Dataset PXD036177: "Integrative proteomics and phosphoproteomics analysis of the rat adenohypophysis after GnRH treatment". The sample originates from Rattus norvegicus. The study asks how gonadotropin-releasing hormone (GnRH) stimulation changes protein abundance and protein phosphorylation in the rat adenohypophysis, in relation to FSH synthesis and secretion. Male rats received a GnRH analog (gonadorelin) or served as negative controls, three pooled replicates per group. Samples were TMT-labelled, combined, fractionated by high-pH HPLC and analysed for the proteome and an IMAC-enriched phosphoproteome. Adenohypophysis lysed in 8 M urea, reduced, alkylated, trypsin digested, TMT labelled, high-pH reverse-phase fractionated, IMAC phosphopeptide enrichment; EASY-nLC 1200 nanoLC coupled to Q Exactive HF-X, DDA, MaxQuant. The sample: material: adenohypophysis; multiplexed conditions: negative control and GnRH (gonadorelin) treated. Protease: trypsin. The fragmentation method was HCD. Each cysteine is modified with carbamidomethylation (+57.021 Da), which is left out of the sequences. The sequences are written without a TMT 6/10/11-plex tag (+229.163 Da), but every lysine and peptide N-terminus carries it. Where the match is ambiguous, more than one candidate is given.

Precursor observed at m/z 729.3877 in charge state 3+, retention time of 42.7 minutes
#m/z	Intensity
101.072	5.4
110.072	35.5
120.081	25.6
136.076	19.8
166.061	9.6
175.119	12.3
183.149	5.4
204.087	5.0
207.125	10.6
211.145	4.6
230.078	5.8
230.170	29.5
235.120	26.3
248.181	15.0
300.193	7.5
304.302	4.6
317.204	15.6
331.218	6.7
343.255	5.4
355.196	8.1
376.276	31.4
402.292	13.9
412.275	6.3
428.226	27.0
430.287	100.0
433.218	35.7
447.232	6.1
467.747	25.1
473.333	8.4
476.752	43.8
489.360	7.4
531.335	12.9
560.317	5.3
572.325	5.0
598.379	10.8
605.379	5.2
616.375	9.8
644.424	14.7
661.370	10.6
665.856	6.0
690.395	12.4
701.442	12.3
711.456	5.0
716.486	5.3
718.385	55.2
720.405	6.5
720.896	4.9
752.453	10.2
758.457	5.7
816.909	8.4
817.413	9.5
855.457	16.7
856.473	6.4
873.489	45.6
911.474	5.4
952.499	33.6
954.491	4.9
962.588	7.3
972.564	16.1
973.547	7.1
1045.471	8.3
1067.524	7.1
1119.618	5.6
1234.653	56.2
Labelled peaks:
110.072 → Imm-H
120.081 → Imm-F
175.119 → y1
207.125 → PH-CO internal
230.078 → GGD internal
230.170 → intact tag
235.120 → PH internal
331.218 → b1
402.292 → a2
412.275 → b2-H2O
428.226 → y9²⁺
430.287 → b2
447.232 → y5
467.747 → y10-H2O²⁺
476.752 → y10²⁺
531.335 → b3
560.317 → y6
644.424 → b4
661.370 → y7
701.442 → b5
718.385 → y8
758.457 → b6
873.489 → b7
952.499 → y10
972.564 → b8
1067.524 → y11
1119.618 → b9
1234.653 → b10
Ranked matches: {"TVTLGGDVFDPHGTLSGGAR": "99%"}
Elemental formula: C92[13C]4H153N26[15N]O31 | Theoretical neutral mass: 2185.1330 Da | Precursor error: +3.8 ppm | Cleavages seen: 16 of 19 | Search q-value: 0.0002 | Precursor neutral mass: 2185.141 Da